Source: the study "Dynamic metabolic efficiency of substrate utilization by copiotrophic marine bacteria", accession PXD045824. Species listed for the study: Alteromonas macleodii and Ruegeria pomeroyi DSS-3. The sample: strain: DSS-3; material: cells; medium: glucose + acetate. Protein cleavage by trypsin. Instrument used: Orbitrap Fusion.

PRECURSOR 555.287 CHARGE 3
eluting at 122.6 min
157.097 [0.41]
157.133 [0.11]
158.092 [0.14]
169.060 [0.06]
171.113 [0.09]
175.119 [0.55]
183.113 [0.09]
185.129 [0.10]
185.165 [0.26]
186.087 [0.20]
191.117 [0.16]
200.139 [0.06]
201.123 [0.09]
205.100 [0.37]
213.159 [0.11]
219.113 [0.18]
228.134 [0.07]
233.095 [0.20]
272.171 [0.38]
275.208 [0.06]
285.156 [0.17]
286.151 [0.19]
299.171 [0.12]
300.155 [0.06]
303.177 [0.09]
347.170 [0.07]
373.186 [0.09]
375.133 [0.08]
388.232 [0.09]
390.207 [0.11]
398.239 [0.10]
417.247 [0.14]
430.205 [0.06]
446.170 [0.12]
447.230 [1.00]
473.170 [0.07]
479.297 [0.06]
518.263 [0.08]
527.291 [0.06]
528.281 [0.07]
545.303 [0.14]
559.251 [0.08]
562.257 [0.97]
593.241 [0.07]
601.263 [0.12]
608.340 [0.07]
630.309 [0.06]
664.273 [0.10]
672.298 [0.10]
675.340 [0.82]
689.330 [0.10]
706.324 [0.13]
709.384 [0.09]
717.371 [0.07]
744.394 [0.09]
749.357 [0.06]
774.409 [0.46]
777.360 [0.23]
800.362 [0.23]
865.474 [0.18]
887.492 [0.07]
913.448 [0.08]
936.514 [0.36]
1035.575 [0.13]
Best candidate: FAIADMGAIVLDGSGAR
Estimated probability: 0.99
Close rivals: n/a
Modified residues: none | Monoisotopic mass: 1662.8399 Da | Backbone bonds with an ion: 11 of 16 | Source protein: Sterol carrier family protein (SPO1415, Q5LTJ9) | Organism: Ruegeria pomeroyi | Observed mass: 1662.839 Da | Order not fixed by the main ion series: F1-A2, I3-D5, M6-G7, G15-A16
Annotation: AI-CO internal (157.133), y1-NH3+ (158.092), y1+ (175.119), AI internal (185.129), IV-CO internal (185.165), a2+ (191.117), IV internal (213.159), b2+ (219.113), y3-NH3+ (286.151), IAD internal (300.155), y3+ (303.177), y4-NH3+ (373.186), ADMG internal (375.133), y4+ (390.207), y5-NH3+ (430.205), y5+ (447.230), b5+ (518.263), y6+ (562.257), y7+ (675.340), b7+ (706.324), y8+ (774.409), b8+ (777.360), y9+ (887.492)